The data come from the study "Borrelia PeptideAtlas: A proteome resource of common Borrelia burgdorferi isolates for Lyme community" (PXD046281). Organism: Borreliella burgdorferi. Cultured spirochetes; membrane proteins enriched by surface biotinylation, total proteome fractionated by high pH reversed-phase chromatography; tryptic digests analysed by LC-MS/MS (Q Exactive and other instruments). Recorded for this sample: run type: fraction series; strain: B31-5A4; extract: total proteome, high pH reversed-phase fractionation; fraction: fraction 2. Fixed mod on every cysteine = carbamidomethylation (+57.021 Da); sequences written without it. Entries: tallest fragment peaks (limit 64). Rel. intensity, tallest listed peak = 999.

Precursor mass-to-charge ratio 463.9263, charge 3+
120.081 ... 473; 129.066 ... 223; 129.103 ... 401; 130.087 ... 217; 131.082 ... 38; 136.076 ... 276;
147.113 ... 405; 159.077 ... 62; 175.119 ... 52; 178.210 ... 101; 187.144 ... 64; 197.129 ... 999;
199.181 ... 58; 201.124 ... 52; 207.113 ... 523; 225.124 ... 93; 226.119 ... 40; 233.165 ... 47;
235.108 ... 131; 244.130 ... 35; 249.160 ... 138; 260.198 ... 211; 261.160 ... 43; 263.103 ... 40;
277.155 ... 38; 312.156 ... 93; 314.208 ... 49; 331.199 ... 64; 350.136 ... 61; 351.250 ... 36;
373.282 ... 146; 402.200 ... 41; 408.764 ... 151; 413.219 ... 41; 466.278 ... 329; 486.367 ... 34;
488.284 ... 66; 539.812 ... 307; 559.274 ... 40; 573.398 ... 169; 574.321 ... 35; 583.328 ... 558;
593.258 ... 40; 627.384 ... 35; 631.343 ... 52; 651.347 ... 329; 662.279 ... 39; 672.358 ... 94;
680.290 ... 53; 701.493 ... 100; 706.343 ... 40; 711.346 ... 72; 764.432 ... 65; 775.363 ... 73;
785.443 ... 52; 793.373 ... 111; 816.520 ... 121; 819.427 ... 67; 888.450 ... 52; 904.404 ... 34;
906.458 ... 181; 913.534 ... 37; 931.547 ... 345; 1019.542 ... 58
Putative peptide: (pyro)-EISFDDKSILIK [almost certain]
Mass error: +1.4 ppm; Matched intensity: 69%; Neutral mass: 1388.757 Da; Order not shown by the fragments: E1-I2
Annotated peaks:
120.08: imm(F)
129.10: y1-18
130.09: y1-17
147.11: y1
187.14: y3^2+
197.13: a2
201.12: internal IS
207.11: b2-18
225.12: b2
235.11: internal SF
244.13: internal DK
260.20: y2
263.10: internal FD
312.16: b3
314.21: internal SIL
350.14: internal SFD
351.25: y6^2+
373.28: y3
408.76: y7^2+
466.28: y8^2+
486.37: y4
539.81: y9^2+
573.40: y5
574.32: y10-18^2+
583.33: y10^2+
701.49: y6
816.52: y7
904.40: b8
913.53: y8-18
931.55: y8